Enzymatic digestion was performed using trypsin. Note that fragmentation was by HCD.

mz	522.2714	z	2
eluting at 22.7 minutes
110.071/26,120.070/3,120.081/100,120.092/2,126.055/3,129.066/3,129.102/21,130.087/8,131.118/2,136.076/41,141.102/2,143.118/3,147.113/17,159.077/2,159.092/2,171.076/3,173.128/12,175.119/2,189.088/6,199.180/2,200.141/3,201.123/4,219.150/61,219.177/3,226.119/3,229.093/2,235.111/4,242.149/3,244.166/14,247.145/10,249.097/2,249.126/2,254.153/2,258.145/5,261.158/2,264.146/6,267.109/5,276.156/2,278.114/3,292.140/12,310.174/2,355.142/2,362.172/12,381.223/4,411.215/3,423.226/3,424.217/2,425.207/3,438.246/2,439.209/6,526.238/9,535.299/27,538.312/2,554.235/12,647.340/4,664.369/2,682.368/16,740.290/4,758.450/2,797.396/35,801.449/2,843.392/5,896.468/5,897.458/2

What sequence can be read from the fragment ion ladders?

The precursor ion (m/z 522.2714, charge 2+) has a neutral mass of 1042.528 Da.

y series from the C-terminal end, starting value H2O + H+ (19.018):
y1 147.113: +128.095 = K
y2 244.166: +97.053 = P
y3 381.223: +137.057 = H
y4 438.246: +57.023 = G
y5 535.299: +97.053 = P
y6 682.368: +147.069 = F
y7 797.396: +115.028 = D
y8 896.468: +99.072 = V
From the last y ion to the intact peptide (MH+): 147.07 = F

b ions in order from the N-terminus, measured from a proton (1.007):
b2 247.145: +246.138 = possibly F + V
b3 362.172: +115.027 = D

Peptide match FVDFPGHPK; calc. mass 1042.524 Da.

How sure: confident, 99%
Marked peaks: [(147.113, "y1"), (244.166, "y2"), (381.223, "y3"), (438.246, "y4"), (535.299, "y5"), (682.368, "y6"), (797.396, "y7"), (896.468, "y8"), (247.145, "b2"), (362.172, "b3"), (129.102, "y1-H2O"), (130.087, "y1-NH3"), (219.150, "a2"), (292.140, "int. PGH"), (439.209, "int. FPGH"), (110.071, "Imm-H"), (120.081, "Imm-F")]